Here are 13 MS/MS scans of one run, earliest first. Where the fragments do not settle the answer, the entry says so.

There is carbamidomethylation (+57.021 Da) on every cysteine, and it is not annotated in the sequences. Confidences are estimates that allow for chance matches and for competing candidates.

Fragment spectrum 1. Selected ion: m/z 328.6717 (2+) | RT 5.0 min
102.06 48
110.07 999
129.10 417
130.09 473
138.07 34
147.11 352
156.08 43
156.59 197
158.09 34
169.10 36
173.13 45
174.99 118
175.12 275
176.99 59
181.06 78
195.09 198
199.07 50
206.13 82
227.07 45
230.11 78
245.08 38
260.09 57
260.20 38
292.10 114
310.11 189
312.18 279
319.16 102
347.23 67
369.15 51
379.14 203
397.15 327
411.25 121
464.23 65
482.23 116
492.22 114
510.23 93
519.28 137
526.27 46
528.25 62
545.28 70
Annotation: no assignments
Candidate sequences: unassigned
Neutral mass: 655.329 Da

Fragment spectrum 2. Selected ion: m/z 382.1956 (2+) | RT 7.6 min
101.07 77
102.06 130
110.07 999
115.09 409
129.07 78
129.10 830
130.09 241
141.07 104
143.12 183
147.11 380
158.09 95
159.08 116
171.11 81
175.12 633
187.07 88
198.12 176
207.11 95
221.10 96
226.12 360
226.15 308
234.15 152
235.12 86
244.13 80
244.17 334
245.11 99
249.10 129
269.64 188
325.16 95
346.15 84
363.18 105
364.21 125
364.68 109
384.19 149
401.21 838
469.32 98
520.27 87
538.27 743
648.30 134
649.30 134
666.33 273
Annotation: no assignments
Candidate sequences: no reliable match
Neutral mass: 762.377 Da

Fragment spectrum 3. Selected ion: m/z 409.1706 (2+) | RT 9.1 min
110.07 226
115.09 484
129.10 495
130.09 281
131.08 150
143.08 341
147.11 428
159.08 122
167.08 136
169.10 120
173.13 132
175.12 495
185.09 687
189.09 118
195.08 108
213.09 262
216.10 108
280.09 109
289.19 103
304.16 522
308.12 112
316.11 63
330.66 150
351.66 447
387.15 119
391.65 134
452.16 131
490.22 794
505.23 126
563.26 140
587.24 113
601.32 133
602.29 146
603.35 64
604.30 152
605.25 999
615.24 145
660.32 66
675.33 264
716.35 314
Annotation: {"175.12": "y1 +R", "304.16": "y2 +E", "490.22": "y4 +GE", "605.25": "y5 +D", "351.66": "y6^2+ +P", "213.09": "b2 +DP", "587.24": "y5-18", "195.08": "b2-18", "185.09": "a2", "316.11": "internal-GEE"}
Candidate sequences:
#1 DPDGEER (confidence 0.90)
Chemical formula: C31H48N10O16 | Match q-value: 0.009 | Neutral mass: 816.327 Da

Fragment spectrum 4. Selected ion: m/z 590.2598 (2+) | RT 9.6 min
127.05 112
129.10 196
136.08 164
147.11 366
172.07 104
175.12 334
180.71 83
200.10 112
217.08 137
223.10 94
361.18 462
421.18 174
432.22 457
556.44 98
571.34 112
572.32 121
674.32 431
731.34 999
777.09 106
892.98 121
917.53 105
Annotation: no assignments
Candidate sequences: no reliable match
Neutral mass: 1178.505 Da

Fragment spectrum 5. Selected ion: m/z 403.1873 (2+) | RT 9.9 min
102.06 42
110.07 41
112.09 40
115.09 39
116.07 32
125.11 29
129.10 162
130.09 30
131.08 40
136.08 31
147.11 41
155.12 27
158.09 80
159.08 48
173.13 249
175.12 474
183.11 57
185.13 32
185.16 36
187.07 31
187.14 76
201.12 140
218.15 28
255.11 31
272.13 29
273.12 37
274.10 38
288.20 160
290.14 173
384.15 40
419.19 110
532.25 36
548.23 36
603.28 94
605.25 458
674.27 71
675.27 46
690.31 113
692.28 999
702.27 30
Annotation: {"175.12": "y1 +R", "290.14": "y2 +D", "419.19": "y3 +E", "548.23": "y4 +E", "605.25": "y5 +G", "692.28": "y6 +S", "201.12": "b2 +IS", "158.09": "y1-17", "272.13": "y2-18", "273.12": "y2-17", "674.27": "y6-18", "183.11": "b2-18", "173.13": "a2", "159.08": "internal-GE-28", "187.07": "internal-GE", "274.10": "internal-SGE", "102.06": "E immonium", "112.09": "R-17 immonium"}
Candidate sequences:
#1 ISGEEDR (confidence 0.99)
Chemical formula: C31H52N10O15 | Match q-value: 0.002 | Neutral mass: 804.360 Da

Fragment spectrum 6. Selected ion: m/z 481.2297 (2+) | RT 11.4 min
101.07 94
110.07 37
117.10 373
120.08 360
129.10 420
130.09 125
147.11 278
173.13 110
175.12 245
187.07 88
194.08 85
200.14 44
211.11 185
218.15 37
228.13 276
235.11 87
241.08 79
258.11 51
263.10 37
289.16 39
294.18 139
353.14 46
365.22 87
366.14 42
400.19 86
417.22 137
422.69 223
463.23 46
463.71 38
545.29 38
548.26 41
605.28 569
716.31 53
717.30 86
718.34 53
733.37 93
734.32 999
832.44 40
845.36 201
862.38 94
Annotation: {"175.12": "y1 +R", "289.16": "y2 +N", "417.22": "y3 +Q", "548.26": "y4 +M", "605.28": "y5 +G", "734.32": "y6 +E", "862.38": "y7 +Q", "228.13": "b2 +VQ", "400.19": "y3-17", "716.31": "y6-18", "717.30": "y6-17", "845.36": "y7-17", "422.69": "y7-18^2+", "211.11": "b2-17", "200.14": "a2", "187.07": "internal-EG", "258.11": "internal-QE", "101.07": "Q immonium"}
Candidate sequences:
#1 VQEGMQNR (confidence 0.99)
Chemical formula: C37H64N14O14S | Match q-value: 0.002 | Neutral mass: 960.445 Da

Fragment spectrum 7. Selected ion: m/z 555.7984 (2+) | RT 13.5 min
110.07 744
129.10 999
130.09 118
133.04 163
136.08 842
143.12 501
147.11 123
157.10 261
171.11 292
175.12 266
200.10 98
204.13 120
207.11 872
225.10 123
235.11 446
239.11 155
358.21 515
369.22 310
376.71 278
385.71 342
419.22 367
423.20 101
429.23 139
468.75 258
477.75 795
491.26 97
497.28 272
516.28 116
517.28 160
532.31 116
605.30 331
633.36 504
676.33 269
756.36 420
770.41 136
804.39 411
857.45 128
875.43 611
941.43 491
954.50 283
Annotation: {"147.11": "y1 +K", "204.13": "y2 +G", "419.22": "y4 +SQ", "532.31": "y5 +I", "633.36": "y6 +T", "770.41": "y7 +H", "385.71": "y7^2+", "857.45": "y8 +S", "429.23": "y8^2+", "954.50": "y9 +P", "477.75": "y9^2+", "157.10": "b2 +GV", "130.09": "y1-17", "376.71": "y7-18^2+", "468.75": "y9-18^2+", "129.10": "a2", "225.10": "internal-SH", "239.11": "internal-HT", "423.20": "internal-PSHT", "110.07": "H immonium"}
Candidate sequences:
#1 GVPSHTISQGK (confidence 0.99)
Chemical formula: C47H79N15O16 | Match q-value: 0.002 | Neutral mass: 1109.582 Da

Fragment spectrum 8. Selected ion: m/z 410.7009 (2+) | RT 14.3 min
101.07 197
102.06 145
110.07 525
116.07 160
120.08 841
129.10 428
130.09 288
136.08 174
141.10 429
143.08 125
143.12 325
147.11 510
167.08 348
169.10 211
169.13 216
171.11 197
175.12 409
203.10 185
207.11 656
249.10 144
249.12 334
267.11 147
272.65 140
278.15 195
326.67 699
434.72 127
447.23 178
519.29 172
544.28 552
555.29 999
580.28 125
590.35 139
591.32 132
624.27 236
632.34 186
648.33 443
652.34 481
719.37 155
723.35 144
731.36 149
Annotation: no assignments
Candidate sequences: none found
Neutral mass: 819.387 Da

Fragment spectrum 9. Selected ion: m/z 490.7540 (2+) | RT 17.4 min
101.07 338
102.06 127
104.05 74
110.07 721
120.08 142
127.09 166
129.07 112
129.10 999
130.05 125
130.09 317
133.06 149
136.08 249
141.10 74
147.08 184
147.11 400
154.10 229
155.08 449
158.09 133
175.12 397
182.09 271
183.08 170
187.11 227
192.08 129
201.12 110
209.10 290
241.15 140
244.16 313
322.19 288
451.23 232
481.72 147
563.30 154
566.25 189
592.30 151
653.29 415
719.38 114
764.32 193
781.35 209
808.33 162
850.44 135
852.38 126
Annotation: no assignments
Candidate sequences: unknown
Neutral mass: 979.493 Da

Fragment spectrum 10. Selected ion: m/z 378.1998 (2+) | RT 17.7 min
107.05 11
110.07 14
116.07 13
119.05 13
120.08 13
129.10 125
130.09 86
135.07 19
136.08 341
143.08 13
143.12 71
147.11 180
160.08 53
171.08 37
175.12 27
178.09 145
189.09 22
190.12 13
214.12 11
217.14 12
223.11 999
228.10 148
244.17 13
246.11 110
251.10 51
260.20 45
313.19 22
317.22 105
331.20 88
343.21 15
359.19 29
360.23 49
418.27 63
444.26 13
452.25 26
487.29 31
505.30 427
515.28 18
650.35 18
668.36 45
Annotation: {"147.11": "y1 +K", "260.20": "y2 +I", "317.22": "y3 +G", "418.27": "y4 +T", "505.30": "y5 +S", "668.36": "y6 +Y", "251.10": "b2 +SY", "129.10": "y1-18", "130.09": "y1-17", "487.29": "y5-18", "650.35": "y6-18", "223.11": "a2", "171.08": "internal-ST-18", "189.09": "internal-ST", "228.10": "internal-STG-18", "246.11": "internal-STG", "359.19": "internal-STGI", "136.08": "Y immonium"}
Candidate sequences:
#1 SYSTGIK (confidence 0.98)
Chemical formula: C33H54N8O12 | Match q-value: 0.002 | Neutral mass: 754.385 Da

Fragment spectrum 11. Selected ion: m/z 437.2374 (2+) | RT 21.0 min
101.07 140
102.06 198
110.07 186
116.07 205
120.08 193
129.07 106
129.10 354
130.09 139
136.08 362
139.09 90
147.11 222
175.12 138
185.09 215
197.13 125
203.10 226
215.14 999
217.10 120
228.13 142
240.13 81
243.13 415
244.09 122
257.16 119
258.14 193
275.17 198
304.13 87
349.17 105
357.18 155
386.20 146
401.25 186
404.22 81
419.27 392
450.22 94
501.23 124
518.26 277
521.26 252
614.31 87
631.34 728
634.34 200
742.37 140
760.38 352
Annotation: {"147.11": "y1 +K", "275.17": "y2 +Q", "404.22": "y3 +E", "518.26": "y4 +N", "631.34": "y5 +L", "760.38": "y6 +E", "243.13": "b2 +LE", "129.10": "y1-18", "130.09": "y1-17", "257.16": "y2-18", "258.14": "y2-17", "386.20": "y3-18", "501.23": "y4-17", "614.31": "y5-17", "742.37": "y6-18", "215.14": "a2", "228.13": "internal-LN", "244.09": "internal-NE", "357.18": "internal-ELN", "101.07": "Q immonium", "102.06": "E immonium"}
Candidate sequences:
#1 LELNEQK (confidence 0.98)
Chemical formula: C37H64N10O14 | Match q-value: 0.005 | Neutral mass: 872.460 Da

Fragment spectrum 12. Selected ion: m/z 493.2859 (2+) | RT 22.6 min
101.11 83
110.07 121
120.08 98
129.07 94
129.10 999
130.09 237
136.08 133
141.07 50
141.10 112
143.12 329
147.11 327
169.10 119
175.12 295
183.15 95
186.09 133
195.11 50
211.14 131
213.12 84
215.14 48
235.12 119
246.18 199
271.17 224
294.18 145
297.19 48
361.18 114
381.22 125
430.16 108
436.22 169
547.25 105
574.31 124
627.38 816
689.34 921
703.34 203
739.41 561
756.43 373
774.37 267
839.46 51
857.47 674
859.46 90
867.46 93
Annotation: {"175.12": "y1 +R", "627.38": "y5", "756.43": "y6 +E", "857.47": "y7 +T", "739.41": "y6-17", "839.46": "y7-18", "213.12": "b2-17", "101.11": "a1"}
Candidate sequences:
#1 KTEPLLER (confidence 0.90)
Chemical formula: C43H76N12O14 | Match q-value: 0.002 | Neutral mass: 984.557 Da

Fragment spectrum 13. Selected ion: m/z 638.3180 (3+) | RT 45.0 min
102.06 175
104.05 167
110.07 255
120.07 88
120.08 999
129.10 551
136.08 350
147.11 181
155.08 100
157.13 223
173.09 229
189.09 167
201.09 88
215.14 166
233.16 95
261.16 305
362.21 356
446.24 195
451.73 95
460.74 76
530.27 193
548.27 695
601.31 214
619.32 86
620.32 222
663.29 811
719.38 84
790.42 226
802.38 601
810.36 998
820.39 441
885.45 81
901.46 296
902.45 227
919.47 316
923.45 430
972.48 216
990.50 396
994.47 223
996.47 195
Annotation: no assignments
Candidate sequences: not identified
Neutral mass: 1911.932 Da

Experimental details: Protein digestion was performed with trypsin. The peptides were measured on Q Exactive.